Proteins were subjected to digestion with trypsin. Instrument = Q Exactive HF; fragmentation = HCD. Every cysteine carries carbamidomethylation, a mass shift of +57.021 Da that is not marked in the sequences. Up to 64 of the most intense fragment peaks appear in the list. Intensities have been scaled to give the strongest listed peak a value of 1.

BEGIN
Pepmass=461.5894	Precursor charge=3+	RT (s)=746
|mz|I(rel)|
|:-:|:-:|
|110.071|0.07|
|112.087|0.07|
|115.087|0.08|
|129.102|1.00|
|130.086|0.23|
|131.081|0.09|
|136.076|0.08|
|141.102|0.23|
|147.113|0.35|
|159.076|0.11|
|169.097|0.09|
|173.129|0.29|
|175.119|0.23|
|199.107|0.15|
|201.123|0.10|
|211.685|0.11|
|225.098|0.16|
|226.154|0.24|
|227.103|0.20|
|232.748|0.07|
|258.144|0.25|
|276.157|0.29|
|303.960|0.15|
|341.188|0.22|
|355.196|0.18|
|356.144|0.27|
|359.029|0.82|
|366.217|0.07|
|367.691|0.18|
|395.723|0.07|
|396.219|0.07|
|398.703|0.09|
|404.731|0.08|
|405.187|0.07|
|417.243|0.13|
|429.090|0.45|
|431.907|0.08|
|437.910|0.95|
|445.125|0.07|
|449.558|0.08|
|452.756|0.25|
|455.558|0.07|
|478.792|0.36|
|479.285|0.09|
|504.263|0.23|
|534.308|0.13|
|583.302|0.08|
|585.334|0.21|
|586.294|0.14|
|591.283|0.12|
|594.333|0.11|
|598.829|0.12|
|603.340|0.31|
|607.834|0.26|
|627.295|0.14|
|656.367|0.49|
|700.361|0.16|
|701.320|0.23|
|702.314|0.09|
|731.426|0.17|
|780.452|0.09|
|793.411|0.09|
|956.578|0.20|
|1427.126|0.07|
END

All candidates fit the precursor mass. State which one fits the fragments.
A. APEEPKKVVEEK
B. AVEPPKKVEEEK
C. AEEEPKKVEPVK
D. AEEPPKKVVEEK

Answer: A

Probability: 0.99
Fragment assignments:
- 129.102: y1-18
- 437.910: y11^3+
- 656.367: y11^2+
- 478.792: y8^2+
- 147.113: y1
- 603.340: y5
- 276.157: y2
- 356.144: int. PEE
- 607.834: y10^2+
- 258.144: y2-18
- 504.263: y4
- 130.086: y1-17
- 141.102: a2
- 585.334: y5-18
- 956.578: y8
- 355.196: int. EPK
- 731.426: y6
- 534.308: y9-18^2+
- 598.829: y10-18^2+
- 169.097: b2
- 366.217: y6^2+